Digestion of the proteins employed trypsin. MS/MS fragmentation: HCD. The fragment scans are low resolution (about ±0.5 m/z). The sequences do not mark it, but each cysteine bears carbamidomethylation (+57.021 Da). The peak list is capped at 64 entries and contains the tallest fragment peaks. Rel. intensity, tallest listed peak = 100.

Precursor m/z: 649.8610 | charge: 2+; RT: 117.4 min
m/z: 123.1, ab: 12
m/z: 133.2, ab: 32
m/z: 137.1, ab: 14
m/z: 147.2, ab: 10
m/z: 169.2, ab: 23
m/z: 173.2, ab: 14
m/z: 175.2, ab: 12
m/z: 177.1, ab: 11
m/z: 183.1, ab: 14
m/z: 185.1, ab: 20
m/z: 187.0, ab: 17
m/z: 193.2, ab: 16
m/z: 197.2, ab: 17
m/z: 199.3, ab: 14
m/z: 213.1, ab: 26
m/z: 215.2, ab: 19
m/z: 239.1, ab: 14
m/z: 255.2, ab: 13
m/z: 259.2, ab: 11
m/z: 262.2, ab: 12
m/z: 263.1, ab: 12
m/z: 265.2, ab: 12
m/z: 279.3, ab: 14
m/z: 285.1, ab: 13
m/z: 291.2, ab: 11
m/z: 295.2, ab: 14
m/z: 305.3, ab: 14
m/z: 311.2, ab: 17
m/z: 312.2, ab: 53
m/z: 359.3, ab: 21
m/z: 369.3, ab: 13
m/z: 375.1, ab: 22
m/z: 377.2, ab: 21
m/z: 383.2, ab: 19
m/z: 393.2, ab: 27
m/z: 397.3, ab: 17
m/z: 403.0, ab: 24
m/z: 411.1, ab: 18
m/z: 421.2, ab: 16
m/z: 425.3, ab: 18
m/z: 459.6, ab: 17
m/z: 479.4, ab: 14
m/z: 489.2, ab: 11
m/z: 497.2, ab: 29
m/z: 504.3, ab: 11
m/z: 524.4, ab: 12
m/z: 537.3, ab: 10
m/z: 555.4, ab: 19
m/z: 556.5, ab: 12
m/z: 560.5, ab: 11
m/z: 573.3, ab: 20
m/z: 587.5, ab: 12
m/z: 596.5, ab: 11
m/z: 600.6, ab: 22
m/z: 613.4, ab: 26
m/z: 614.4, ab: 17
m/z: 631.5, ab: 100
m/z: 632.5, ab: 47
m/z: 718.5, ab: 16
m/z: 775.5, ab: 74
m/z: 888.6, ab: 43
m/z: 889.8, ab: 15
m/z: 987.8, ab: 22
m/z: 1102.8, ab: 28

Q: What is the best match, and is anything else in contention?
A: {"VPDVLGMLDALR": "99%"}

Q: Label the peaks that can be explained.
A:
169.2	a2
175.2	y1
197.2	b2
312.2	b3
359.3	y3
393.2	b4-H2O
524.4	b5
587.5	y5
600.6	y11++
718.5	y6
775.5	y7
888.6	y8
987.8	y9
1102.8	y10

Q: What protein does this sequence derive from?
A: Triosephosphate isomerase (tpiA, Q9RUP5), residues 233 to 244.